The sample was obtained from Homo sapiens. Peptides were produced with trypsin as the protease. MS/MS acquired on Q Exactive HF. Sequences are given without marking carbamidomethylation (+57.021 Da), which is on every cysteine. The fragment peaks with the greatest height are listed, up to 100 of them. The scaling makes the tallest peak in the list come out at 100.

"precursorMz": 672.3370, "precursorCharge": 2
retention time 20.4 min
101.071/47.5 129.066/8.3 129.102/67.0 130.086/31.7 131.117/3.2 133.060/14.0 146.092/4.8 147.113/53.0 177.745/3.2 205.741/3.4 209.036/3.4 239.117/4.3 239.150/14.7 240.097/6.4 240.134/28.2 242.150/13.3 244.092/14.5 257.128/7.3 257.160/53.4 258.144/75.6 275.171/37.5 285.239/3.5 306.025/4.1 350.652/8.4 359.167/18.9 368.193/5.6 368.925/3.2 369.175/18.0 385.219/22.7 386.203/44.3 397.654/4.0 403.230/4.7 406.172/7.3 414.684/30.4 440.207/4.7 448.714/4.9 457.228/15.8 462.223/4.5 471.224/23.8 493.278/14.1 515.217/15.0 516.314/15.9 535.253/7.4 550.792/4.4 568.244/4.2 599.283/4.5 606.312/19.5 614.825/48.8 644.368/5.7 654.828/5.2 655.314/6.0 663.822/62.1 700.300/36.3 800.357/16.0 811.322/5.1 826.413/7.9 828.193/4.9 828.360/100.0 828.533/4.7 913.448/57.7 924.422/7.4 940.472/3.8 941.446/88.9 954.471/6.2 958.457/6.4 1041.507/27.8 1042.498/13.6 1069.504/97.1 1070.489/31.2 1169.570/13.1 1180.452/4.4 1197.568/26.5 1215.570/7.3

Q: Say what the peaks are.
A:
y1+ +K: 147.113
y2+ +Q: 275.171
y3+ +Q: 403.230
y4+ +L: 516.314
y5+ +Q: 644.368
y8++ +RGQ: 493.278
y9++ +D: 550.792
y10++ +Q: 614.825
b2+ +DQ: 244.092
b4+ +DR: 515.217
b6+ +GQ: 700.300
b6++: 350.652
b7+ +Q: 828.360
b7++: 414.684
b8+ +L: 941.446
b8++: 471.224
b9+ +Q: 1069.504
b9++: 535.253
b10+ +Q: 1197.568
b10++: 599.283
y1-H2O+: 129.102
y1-NH3+: 130.086
y2-H2O+: 257.160
y2-NH3+: 258.144
y3-H2O+: 385.219
y3-NH3+: 386.203
y10-NH3++: 606.312
b7-NH3+: 811.322
b7-NH3++: 406.172
b8-NH3+: 924.422
b8-H2O++: 462.223
a8+: 913.448
a9+: 1041.507
a10+: 1169.570
p-NH3++: 663.822
internal QL: 242.150
imm. Q: 101.071

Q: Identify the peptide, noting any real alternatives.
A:
* DQDRGQQLQQK, 99%

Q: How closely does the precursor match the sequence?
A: From the calculated m/z, 672.3367, an error of +0.4 ppm follows.

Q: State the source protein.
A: Secernin-2 (SCRN2, Q96FV2), residues 372 to 382.